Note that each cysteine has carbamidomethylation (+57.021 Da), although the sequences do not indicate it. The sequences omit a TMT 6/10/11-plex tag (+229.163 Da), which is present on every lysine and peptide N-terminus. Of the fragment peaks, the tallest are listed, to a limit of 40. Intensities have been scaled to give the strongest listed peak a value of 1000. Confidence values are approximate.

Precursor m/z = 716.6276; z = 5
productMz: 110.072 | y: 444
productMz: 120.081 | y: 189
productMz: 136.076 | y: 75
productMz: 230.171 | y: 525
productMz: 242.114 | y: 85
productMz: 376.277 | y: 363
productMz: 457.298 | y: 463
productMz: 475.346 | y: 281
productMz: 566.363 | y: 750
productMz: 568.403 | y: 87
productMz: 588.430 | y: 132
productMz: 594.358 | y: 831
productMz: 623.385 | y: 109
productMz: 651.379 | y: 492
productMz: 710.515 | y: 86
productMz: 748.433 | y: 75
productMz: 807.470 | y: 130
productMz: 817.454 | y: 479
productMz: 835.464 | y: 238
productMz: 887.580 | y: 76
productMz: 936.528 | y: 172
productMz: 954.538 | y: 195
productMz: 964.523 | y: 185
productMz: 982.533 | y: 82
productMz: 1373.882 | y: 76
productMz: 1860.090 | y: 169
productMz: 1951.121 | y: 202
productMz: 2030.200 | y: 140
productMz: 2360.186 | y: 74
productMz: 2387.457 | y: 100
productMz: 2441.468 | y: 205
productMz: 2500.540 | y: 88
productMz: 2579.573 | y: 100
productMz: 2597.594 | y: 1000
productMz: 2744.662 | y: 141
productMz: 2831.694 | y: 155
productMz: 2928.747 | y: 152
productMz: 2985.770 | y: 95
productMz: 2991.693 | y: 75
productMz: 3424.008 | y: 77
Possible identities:
  LGGHGPSFPLKGITEQQKEGLEIVK	99%
Theoretical neutral mass: 3578.1007 Da; Error: +0.2 ppm; Intensity explained: 91%; Backbone bonds with an ion: 15 of 24; Source protein: X-ray repair cross-complementing protein 5 (XRCC5, P13010); Protein positions: 185-209; Precursor neutral mass: 3578.102 Da
Annotation:
productMz: 110.072 | y: 444 | annotation: immonium H
productMz: 120.081 | y: 189 | annotation: immonium F
productMz: 136.076 | y: 75 | annotation: ?
productMz: 230.171 | y: 525 | annotation: intact tag
productMz: 242.114 | y: 85 | annotation: internal-GPS
productMz: 376.277 | y: 363 | annotation: y1
productMz: 457.298 | y: 463 | annotation: b3
productMz: 475.346 | y: 281 | annotation: y2
productMz: 566.363 | y: 750 | annotation: a4
productMz: 568.403 | y: 87 | annotation: internal-PLK
productMz: 588.430 | y: 132 | annotation: y3
productMz: 594.358 | y: 831 | annotation: b4
productMz: 623.385 | y: 109 | annotation: a5
productMz: 651.379 | y: 492 | annotation: b5
productMz: 710.515 | y: 86 | annotation: ?
productMz: 748.433 | y: 75 | annotation: b6
productMz: 807.470 | y: 130 | annotation: a7
productMz: 817.454 | y: 479 | annotation: b7-H2O
productMz: 835.464 | y: 238 | annotation: b7
productMz: 887.580 | y: 76 | annotation: y6
productMz: 936.528 | y: 172 | annotation: ?
productMz: 954.538 | y: 195 | annotation: a8
productMz: 964.523 | y: 185 | annotation: b8-H2O
productMz: 982.533 | y: 82 | annotation: b8
productMz: 1373.882 | y: 76 | annotation: y8
productMz: 1860.090 | y: 169 | annotation: y12
productMz: 1951.121 | y: 202 | annotation: ?
productMz: 2030.200 | y: 140 | annotation: y14
productMz: 2360.186 | y: 74 | annotation: ?
productMz: 2387.457 | y: 100 | annotation: y15
productMz: 2441.468 | y: 205 | annotation: ?
productMz: 2500.540 | y: 88 | annotation: y16
productMz: 2579.573 | y: 100 | annotation: y17-H2O
productMz: 2597.594 | y: 1000 | annotation: y17
productMz: 2744.662 | y: 141 | annotation: y18
productMz: 2831.694 | y: 155 | annotation: y19
productMz: 2928.747 | y: 152 | annotation: y20
productMz: 2985.770 | y: 95 | annotation: y21
productMz: 2991.693 | y: 75 | annotation: b22
productMz: 3424.008 | y: 77 | annotation: ?

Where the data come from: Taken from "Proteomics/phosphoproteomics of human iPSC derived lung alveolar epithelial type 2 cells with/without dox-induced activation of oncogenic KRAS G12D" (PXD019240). Organism(s): Homo sapiens. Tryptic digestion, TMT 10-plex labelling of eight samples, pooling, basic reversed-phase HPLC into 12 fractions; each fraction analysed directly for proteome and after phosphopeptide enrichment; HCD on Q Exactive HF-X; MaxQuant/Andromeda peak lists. Experimental condition: strain: iPSC line with NKX2-1 GFP and SFTPC tdTomato reporters; material: iPSC-derived alveolar epithelial type 2 cells; genotype: doxycycline-inducible KRAS G12D in AAVS1; extract: whole proteome; tmt mix: doxycycline vs vehicle. Enzyme: trypsin. Spectra from Q Exactive HF-X. The peak lists were processed by MaxQuant, which moves fragments of known charge to their 1+ m/z.